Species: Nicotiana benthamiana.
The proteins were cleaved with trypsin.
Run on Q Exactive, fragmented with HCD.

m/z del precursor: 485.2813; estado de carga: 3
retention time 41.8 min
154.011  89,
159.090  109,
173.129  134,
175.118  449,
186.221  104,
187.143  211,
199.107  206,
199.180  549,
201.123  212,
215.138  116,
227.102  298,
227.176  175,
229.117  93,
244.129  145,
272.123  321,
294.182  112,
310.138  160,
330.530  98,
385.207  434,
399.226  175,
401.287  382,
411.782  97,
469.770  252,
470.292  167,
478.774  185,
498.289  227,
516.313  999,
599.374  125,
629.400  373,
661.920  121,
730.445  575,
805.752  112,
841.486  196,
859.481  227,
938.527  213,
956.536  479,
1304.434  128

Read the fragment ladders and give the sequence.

The precursor's neutral mass is 1452.822 Da, given m/z 485.2813 and charge 3+.

y ladder from the C-terminus, baseline water + proton = 19.018:
y1 175.118: +156.100 = R
y3 401.287: +226.169 = tentatively L/I + L/I
y4 516.313: +115.026 = D
y5 629.400: +113.087 = L/I
y6 730.445: +101.045 = T
y7 859.481: +129.036 = E
y8 956.536: +97.055 = P
Last y ion to MH+: 497.29 = a gap, left open

From a start of one proton (1.007), the b ions read from the N-terminal end:
b2 227.176: +226.169 = tentatively L/I + L/I
b4 399.226: +172.050 = tentatively D + G, order unknown
b5 498.289: +99.063 = V
b ion 938.527: +440.238 = a gap, left open

Reading, N- to C-terminus: [gap 226.169][gap 172.050]VPETLD[gap 226.169]R (unresolved stretches are given as masses). L is written for L/I.

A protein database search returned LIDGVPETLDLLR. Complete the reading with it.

- LI: calculated 226.168, observed 226.169
- DG: calculated 172.048, observed 172.050
- LL: calculated 226.168, observed 226.169
Whole peptide: calculated 1452.819 Da, measured 1452.822.

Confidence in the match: 0.99
Explained peaks:
- 175.118: y1 +R
- 401.287: y3 +LL
- 516.313: y4 +D
- 629.400: y5 +L
- 730.445: y6 +T
- 859.481: y7 +E
- 956.536: y8 +P
- 478.774: y8(2+)
- 227.176: b2 +LI
- 399.226: b4 +DG
- 498.289: b5 +V
- 938.527: b9
- 841.486: y7-18
- 469.770: y8-18(2+)
- 199.180: a2
- 187.143: TL-28 internal
- 199.107: PE-28 internal
- 201.123: ID-28 internal
- 215.138: TL internal
- 227.102: PE internal
- 229.117: ID internal
- 272.123: DGV internal
- 385.207: IDGV internal